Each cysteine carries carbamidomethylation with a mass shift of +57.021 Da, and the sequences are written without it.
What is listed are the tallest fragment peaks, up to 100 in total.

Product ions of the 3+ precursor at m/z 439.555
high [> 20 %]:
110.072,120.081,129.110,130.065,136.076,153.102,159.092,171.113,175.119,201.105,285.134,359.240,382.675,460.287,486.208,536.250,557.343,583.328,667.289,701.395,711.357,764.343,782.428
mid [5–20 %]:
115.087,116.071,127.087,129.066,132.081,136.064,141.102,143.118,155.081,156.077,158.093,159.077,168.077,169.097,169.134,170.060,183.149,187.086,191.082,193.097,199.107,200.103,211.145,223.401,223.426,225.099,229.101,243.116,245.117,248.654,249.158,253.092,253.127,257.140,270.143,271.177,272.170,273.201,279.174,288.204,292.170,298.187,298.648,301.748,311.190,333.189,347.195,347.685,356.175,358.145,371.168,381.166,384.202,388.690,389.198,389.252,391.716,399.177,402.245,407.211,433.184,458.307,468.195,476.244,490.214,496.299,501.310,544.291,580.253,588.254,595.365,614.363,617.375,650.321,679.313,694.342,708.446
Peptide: QGYWAQSHALR 0.99
Modifications: none; Explained intensity: 30%; Stretches of unproven order: Q1-W4, A5-Q6
Assignments: H immonium (110.07), Y immonium (136.08), a2 (158.09), W immonium (159.09), b2-H2O (168.08), y1 (175.12), y4^2 (248.65), y2-NH3 (271.18), y2 (288.20), y5^2 (292.17), y6-H2O^2 (347.20), y6-NH3^2 (347.69), y3 (359.24), y7^2 (391.72), y8-NH3^2 (476.24), y4 (496.30), y5 (583.33), b5-H2O (588.25), y7 (782.43)
Probably co-isolated: HFNSMSGPATLR, 3+, precursor 439.88. Ions: b2 (285.13), y3 (389.25), b3 (399.18), y4 (460.29), b4 (486.21), y5 (557.34), y6 (614.36), y7 (701.40)

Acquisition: Organism: Homo sapiens. Sample details: material: brain tissue, entorhinal cortex; clinical group: Alzheimer's disease (Braak stage III-IV); extract: NAS-d3 chemical acetylation, unenriched peptides (global proteome and acetylome). The proteins were cleaved with trypsin. How were the spectra acquired? On Q Exactive HF, using HCD.